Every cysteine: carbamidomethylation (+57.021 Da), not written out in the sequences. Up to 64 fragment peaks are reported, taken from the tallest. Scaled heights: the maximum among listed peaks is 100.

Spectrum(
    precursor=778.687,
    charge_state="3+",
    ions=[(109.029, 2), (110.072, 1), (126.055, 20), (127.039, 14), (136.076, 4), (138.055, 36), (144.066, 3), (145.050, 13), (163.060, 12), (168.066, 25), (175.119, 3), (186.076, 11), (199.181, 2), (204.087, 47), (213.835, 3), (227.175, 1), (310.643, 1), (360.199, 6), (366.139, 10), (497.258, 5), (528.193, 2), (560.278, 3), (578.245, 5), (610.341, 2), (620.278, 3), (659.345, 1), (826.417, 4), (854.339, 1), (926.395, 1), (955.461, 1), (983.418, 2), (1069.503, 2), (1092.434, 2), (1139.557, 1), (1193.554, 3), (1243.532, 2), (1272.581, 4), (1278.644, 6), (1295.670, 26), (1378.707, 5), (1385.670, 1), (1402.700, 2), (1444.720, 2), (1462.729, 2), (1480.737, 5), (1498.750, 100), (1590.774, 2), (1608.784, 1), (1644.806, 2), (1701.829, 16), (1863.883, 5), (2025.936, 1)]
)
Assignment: ILN[Glycan:HexNAc2Hex3Fuc1]ESELHGQR
Posterior probability: 0.90
Modifications: an N-glycan of composition HexNAc2Hex3Fuc1 on N3 | Monoisotopic mass: 2333.0381 Da | Matched intensity: 71%
Annotation: 175.12 y_1, 360.20 y_3, 497.26 y_4, 610.34 y_5, 826.42 y_7, 955.46 y_8, 1069.50 y_9, 227.18 b_2, 199.18 a_2, 138.06 oxonium HexNAc fragment, 144.07 oxonium HexNAc fragment, 168.07 oxonium HexNAc-2H2O, 186.08 oxonium HexNAc-H2O, 204.09 oxonium HexNAc, 366.14 oxonium HexHexNAc, 528.19 oxonium Hex2HexNAc, 1295.67 Y0, 1498.75 Y1, 1644.81 Y1+Fuc, 1701.83 Y2, 1863.88 Y3, 2025.94 Y4, 110.07 imm(H)

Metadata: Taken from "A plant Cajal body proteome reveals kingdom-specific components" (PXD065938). The sample material stems from Nicotiana benthamiana. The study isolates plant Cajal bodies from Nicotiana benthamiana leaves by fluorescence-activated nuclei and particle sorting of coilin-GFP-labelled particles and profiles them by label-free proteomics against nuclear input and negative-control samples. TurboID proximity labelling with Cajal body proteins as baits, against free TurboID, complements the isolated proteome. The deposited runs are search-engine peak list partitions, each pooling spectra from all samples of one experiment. The proteins were cleaved with trypsin. Where isotope peaks gave a fragment's charge, it was converted to its singly charged m/z.